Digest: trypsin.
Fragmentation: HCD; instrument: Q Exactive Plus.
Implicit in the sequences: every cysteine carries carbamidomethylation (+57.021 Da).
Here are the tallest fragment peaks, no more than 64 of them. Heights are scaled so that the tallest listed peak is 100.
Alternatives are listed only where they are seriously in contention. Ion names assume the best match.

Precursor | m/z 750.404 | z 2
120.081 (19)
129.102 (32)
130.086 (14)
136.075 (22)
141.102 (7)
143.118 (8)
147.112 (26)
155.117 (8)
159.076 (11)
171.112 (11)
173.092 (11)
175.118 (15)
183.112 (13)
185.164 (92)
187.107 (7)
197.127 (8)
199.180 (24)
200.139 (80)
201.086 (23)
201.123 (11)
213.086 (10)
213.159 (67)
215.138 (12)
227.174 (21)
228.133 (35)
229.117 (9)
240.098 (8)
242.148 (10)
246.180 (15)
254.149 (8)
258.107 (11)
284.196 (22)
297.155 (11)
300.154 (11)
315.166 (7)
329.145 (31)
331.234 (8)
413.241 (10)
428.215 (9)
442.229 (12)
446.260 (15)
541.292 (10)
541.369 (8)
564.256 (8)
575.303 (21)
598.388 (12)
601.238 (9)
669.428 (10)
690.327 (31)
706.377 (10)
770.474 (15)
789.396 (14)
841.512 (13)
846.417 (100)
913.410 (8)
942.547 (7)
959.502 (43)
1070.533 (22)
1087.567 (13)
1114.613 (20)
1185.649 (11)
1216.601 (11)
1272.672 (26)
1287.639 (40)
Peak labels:
129.10	y1-H2O
130.09	y1-NH3
143.12	internal VA-CO
147.11	y1
171.11	internal VA
173.09	internal AE-CO
185.16	a2
201.09	internal AE
201.12	internal EV-CO
213.16	b2
229.12	internal EV
240.10	internal EQ-H2O
242.15	internal QL
246.18	y2
258.11	internal EQ
284.20	b3
300.15	internal VAE
329.15	internal AEQ
413.24	b4
428.22	internal VAEQ
442.23	internal AEQL
446.26	y4
541.29	b5
575.30	y5
690.33	y6
789.40	y7
846.42	y8
959.50	y9
1070.53	y10-NH3
1087.57	y10
1216.60	y11
1287.64	y12
ID: IVAEQLGVN(deam)EAEVK
How sure: 0.99
Mods: deamidation on N9
Elemental formula: C65H110N16O24
Intensity explained: 61%
Bond coverage: 11 of 13
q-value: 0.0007
Order not fixed by the main ion series: I1-V2, A11-E12